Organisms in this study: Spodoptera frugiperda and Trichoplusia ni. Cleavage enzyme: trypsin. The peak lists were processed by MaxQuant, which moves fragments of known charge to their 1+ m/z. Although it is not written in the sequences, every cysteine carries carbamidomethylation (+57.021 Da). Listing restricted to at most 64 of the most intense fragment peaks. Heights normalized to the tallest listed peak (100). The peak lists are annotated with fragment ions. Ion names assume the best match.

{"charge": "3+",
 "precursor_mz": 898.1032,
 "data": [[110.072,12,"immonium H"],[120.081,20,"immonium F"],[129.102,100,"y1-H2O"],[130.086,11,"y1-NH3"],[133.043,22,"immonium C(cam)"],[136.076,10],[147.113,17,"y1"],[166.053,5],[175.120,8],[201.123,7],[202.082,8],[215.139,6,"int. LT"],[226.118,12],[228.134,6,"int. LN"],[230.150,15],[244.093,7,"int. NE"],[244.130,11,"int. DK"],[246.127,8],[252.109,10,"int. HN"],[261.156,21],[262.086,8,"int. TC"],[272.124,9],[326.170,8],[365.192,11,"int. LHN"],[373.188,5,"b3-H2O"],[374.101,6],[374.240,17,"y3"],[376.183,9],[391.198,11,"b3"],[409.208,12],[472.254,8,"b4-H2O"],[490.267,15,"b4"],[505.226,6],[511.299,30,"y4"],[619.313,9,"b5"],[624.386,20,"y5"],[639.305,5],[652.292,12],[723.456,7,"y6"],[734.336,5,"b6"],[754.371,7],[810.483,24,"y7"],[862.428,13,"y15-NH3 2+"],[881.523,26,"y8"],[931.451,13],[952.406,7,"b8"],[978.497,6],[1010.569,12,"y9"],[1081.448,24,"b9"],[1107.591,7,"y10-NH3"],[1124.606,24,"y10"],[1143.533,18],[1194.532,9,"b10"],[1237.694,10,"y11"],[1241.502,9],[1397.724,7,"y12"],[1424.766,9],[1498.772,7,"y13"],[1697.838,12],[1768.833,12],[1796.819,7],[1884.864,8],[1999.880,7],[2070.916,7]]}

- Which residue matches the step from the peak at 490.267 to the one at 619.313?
  gap=129.046; residue=glutamate (E); residue mass=129.043

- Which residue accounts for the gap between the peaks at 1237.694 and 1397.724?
  Between the peaks lies a gap of 160.030, matching cysteine (C) with carbamidomethylation, for which the residue mass is 160.031.

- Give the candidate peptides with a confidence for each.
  {"FDKVEDM[Oxidation]AELTCLNEASVLHNIK": "high, 98%"}

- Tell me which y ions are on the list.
  y1, y3, y4, y5, y6, y7, y8, y9, y10, y11, y12 and y13.

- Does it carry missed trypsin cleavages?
  Missed sites: 1, after K3.